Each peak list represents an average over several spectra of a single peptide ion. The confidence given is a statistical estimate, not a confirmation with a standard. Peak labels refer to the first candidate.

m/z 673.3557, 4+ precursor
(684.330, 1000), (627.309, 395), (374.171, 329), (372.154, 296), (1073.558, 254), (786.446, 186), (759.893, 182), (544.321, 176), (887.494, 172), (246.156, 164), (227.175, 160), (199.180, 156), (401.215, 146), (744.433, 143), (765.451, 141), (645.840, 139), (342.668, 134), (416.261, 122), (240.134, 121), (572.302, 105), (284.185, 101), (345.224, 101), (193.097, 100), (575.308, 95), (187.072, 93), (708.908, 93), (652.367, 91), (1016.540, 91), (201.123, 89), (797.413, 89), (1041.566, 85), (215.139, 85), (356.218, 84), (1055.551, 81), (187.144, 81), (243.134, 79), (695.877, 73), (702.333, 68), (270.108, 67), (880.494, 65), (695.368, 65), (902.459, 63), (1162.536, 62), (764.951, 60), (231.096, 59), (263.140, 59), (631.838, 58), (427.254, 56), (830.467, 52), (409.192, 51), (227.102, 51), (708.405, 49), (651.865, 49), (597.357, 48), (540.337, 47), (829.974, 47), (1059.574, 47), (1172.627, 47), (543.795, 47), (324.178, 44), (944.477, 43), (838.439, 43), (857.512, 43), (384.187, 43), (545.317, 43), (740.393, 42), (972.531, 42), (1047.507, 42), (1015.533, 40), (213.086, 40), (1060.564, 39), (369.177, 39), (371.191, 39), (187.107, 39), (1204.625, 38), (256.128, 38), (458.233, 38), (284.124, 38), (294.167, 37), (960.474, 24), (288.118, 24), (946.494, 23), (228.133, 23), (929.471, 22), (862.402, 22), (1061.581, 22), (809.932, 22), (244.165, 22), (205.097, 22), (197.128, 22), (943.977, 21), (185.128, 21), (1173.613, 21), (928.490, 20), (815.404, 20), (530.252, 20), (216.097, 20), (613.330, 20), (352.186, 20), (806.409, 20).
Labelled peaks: int(LA) at 185.128; int(GE) at 187.072; int(TL-CO) at 187.144; int(TL-H2O) at 197.128; int(TV) at 201.123; int(GF) at 205.097; int(ET-H2O) at 213.086; int(TL) at 215.139; int(ET) at 231.096; int(LE) at 243.134; y2+ at 246.156; int(GET-H2O) at 270.108; int(GET) at 288.118; b2+ at 294.167; b6-H2O++ at 342.668; y3+ at 345.224; int(LEQ) at 371.191; b3+ at 409.192; y4+ at 416.261; b10++ at 543.795; y5+ at 544.321; y5+ M+1 at 545.317; b11++ at 572.302; b12++ at 645.840; b6-H2O+ at 684.330; b13++ at 695.368; b13++ M+1 at 695.877; b6+ at 702.333; b14++ at 759.893; y7+ at 786.446; y16++ at 838.439; y8+ at 887.494; b8+ at 902.459; b18-H2O++ at 943.977; b18-H2O++ M+1 at 944.477; b9+ at 1015.533; y9+ at 1016.540; y10-H2O+ at 1055.551; y10+ at 1073.558; y11+ at 1172.627; y11+ M+1 at 1173.613
Peptide matches:
- HRN(+0.98)GVHTVLAGFVEVGETLEQAVAR (high, 99%)
Formula: C117H188N36O37
Calculated mass: 2689.3936 Da
Share of listed intensity explained: 50%
Cleavages seen: 18 of 24
Source protein: NAD-capped RNA hydrolase NudC (nudC, P32664)
Protein positions: 149-173
Taxon: Escherichia coli

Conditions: The sample is from Escherichia coli. Fragment ions were generated by HCD.